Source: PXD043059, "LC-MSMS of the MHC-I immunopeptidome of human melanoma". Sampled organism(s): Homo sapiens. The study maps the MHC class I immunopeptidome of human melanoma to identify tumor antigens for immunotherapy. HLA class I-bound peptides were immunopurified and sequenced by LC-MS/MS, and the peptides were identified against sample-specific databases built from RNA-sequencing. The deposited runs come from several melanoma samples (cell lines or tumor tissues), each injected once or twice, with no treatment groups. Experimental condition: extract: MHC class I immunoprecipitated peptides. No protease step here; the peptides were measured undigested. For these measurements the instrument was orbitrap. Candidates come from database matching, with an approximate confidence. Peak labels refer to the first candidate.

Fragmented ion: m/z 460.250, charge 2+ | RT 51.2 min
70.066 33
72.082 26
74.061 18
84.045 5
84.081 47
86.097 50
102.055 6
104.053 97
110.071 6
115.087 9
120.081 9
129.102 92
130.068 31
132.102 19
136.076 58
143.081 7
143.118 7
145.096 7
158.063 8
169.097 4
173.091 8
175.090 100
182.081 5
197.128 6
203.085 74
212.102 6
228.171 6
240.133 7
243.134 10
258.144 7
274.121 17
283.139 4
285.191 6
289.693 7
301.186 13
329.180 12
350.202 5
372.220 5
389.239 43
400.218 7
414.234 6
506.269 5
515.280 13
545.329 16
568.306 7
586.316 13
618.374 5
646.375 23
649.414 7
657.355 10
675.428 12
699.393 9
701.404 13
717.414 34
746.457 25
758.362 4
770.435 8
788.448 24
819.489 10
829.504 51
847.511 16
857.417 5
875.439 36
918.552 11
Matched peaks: 72.082 (V immonium), 74.061 (T immonium), 84.045 (E-H2O immonium), 84.081 (K-NH3 immonium), 86.097 (L/I immonium), 102.055 (E immonium), 104.053 (M immonium), 115.087 (internal-AA-CO), 132.102 (y1), 143.081 (internal-AA), 145.096 (internal-AT-CO), 173.091 (internal-AT), 175.090 (a2), 203.085 (b2), 228.171 (internal-VK), 240.133 (internal-KE-H2O), 243.134 (y2-H2O), 258.144 (internal-KE), 274.121 (b3), 285.191 (internal-GVK), 329.180 (internal-ATGV), 350.202 (y7-H2O++), 389.239 (y3), 414.234 (internal-GVKE), 545.329 (y5), 646.375 (y6), 717.414 (y7), 770.435 (y8-H2O), 788.448 (y8)
Peptide call: MAATGVKEL (secure)
Modified residues: none | Chemical formula: C39H70N10O13S | Monoisotopic mass: 918.4845 Da | Backbone bonds with an ion: 6 of 8 | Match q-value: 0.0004 | From protein: Intermembrane lipid transfer protein VPS13A (VPS13A, Q96RL7) | Precursor neutral mass: 918.485 Da | Residues whose order the peaks leave open: G5-V6, K7-E8